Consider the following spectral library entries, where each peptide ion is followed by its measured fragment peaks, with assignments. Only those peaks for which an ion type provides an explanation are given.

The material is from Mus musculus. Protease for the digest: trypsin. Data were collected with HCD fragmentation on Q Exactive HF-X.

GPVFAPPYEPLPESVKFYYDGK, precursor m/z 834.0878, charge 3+
BEGIN PEAKS
204.134 [13] = y2
226.154 [19] = a3
254.150 [22] = b3
390.166 [9] = internal PYE
444.261 [22] = a5
472.256 [15] = b5
482.224 [9] = y4
487.218 [27] = internal PPYE
645.286 [9] = y5
666.830 [8] = y11++
697.352 [12] = internal PPYEPL
792.348 [9] = y6
919.490 [12] = b17-H2O++
966.477 [12] = y16++
1006.488 [18] = y17-NH3++
1015.002 [100] = y17++
1235.616 [3] = y10
1332.651 [18] = y11
1542.790 [19] = y13
1671.840 [3] = y14
1931.934 [3] = y16
END PEAKS
Conf.: 0.98

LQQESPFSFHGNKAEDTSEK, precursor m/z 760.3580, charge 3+
BEGIN PEAKS
225.124 [36] = b2-NH3
242.150 [86] = b2
363.188 [14] = y3
370.208 [18] = b3
464.235 [44] = y4
579.258 [19] = y5
847.394 [80] = y15++
890.911 [55] = y16++
946.427 [30] = y17-H2O++
955.433 [50] = y17++
1010.952 [100] = y18-NH3++
1019.457 [45] = y18++
1078.499 [31] = y10
1215.559 [23] = y11
END PEAKS
Conf.: 0.99